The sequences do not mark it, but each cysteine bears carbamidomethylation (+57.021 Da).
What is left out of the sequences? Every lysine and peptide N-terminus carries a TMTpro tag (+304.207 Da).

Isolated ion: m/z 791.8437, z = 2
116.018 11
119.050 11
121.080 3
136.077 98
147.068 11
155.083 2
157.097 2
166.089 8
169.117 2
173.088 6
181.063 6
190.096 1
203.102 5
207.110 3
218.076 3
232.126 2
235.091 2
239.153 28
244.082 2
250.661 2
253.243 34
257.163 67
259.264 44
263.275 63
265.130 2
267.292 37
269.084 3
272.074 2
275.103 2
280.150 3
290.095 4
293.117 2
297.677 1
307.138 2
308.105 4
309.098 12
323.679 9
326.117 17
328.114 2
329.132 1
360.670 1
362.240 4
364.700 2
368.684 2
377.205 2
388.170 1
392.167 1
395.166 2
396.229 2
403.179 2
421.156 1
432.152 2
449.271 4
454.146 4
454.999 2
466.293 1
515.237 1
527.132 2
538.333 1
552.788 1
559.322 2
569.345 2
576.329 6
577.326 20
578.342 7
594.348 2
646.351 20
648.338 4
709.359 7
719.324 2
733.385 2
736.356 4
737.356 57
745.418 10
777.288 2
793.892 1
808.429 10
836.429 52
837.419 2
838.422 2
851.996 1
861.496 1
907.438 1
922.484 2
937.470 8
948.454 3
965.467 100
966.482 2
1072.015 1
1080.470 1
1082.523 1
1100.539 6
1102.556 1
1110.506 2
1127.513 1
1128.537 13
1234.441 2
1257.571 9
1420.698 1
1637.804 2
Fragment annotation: b6 = 965.467; imm(Y) = 136.077; b4 = 737.356; b5 = 836.429; b3 = 577.326; y2 = 326.117; b7 = 1128.537; a5 = 808.429; b8 = 1257.571; a6 = 937.470; y1 = 166.089; a4 = 709.359; a7 = 1100.539; b2 = 449.271; y2-18 = 308.105; b1 = 362.240; b6-17 = 948.454; b3-18 = 559.322; b7-18 = 1110.506
Possible sequences:
1) GSQCVEYECF (confidence 99%)
Modified residues: only the fixed ones
Chemical formula: C61[13C]7H100N14[15N]2O23S2
Calculated monoisotopic mass: 1581.6764 Da
Explained intensity: 45%
Bonds covered: 9 of 9
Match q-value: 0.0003
From protein: Thrombomodulin (Thbd, A0A8C2LUW1)
Position in protein: 27-36
Cleavage: one end was not made by the enzyme

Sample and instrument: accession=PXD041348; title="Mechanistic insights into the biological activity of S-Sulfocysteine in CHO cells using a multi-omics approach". The material is from Cricetulus griseus. The proteins underwent trypsin digestion. The experiment used timsTOF Pro as its mass spectrometer.